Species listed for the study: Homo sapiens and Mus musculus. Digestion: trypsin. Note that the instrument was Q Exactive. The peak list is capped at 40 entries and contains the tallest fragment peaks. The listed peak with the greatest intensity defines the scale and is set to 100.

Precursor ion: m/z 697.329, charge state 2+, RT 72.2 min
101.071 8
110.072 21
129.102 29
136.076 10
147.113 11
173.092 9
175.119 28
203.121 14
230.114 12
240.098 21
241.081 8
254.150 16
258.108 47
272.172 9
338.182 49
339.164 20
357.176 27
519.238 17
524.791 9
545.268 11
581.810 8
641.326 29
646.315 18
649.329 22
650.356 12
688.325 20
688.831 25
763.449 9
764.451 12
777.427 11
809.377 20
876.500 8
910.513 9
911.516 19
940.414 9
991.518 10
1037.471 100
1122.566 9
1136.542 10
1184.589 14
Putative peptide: QEVPMYTGSEPR
Conf.: 90%
Modified residues: none
Molecular formula: C59H92N16O21S
Calculated mass: 1392.6344 Da
Share of listed intensity explained: 56%
Peaks accounted for:
101.071 8 a1
110.072 21 ?
129.102 29 ?
136.076 10 imm Y
147.113 11 ?
173.092 9 ?
175.119 28 y1
203.121 14 ?
230.114 12 a2
240.098 21 b2-H2O
241.081 8 b2-NH3
254.150 16 ?
258.108 47 b2
272.172 9 y2
338.182 49 ?
339.164 20 b3-H2O
357.176 27 b3
519.238 17 y9^2+
524.791 9 ?
545.268 11 y5
581.810 8 ?
641.326 29 ?
646.315 18 y6
649.329 22 ?
650.356 12 ?
688.325 20 precursor-H2O^2+
688.831 25 precursor-H2O^2+ isotope
763.449 9 ?
764.451 12 ?
777.427 11 ?
809.377 20 y7
876.500 8 ?
910.513 9 ?
911.516 19 ?
940.414 9 y8
991.518 10 ?
1037.471 100 y9
1122.566 9 ?
1136.542 10 y10
1184.589 14 ?
Further peaks fit a co-eluting peptide: ATVMDVKPVDYR, charge 2, m/z 697.36; its peaks: b2 173.092, y2 338.182, y5 649.329, y6 777.427, y8 991.518, y9 1122.566